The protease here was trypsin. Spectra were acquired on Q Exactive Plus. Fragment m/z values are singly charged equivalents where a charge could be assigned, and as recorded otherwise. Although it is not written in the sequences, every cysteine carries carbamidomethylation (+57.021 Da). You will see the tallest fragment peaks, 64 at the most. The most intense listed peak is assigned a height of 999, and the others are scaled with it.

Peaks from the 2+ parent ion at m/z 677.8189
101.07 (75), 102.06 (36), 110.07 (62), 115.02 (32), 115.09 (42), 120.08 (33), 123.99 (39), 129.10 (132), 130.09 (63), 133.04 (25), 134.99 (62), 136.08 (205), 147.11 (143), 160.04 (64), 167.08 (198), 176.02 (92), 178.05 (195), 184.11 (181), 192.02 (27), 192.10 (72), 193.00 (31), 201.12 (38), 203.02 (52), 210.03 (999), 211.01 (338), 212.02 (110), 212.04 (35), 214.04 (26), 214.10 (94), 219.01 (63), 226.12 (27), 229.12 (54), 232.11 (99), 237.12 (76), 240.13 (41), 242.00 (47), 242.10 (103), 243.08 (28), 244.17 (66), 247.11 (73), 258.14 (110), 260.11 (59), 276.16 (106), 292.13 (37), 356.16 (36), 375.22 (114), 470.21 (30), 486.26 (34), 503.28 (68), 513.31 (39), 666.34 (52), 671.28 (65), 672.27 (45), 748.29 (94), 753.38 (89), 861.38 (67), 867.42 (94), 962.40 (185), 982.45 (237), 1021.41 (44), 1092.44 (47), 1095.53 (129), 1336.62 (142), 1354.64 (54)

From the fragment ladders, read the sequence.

The neutral mass is 1353.623 Da for the 2+ precursor at m/z 677.8189.

y series, read from the C-terminus, starting from water plus a proton (19.018):
y1 147.11: +128.09 = K
y2 276.16: +129.05 = E
y3 375.22: +99.06 = V
y4 503.28: +128.06 = Q
y5 666.34: +163.06 = Y
y6 753.38: +87.04 = S
y7 867.42: +114.04 = N
y8 982.45: +115.03 = D
y9 1095.53: +113.08 = L/I
What remains between the final y ion and the whole peptide (MH+)? 259.10 = possibly C(+57.02) + V, or M + Q (order not shown)

So far the sequence reads [259.10 Da]LDNSYQVEK, with masses in place of the unread parts. Any L could be I.

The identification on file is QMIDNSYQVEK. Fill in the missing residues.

259.10 Da is QM, whose residues add up to 259.099.
Whole peptide: calculated 1353.623 Da, measured 1353.623.

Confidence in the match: 0.99
Assignments: 101.07 -> a1, 102.06 -> imm E, 129.10 -> y1-H2O, 130.09 -> y1-NH3, 136.08 -> imm Y, 147.11 -> y1, 232.11 -> a2, 242.10 -> b2-H2O, 243.08 -> b2-NH3, 258.14 -> y2-H2O, 260.11 -> b2, 276.16 -> y2, 356.16 -> b3-NH3, 375.22 -> y3, 470.21 -> b4-H2O, 486.26 -> y4-NH3, 503.28 -> y4, 666.34 -> y5, 671.28 -> b6-H2O, 672.27 -> b6-NH3, 753.38 -> y6, 867.42 -> y7, 962.40 -> b8-H2O, 982.45 -> y8, 1095.53 -> y9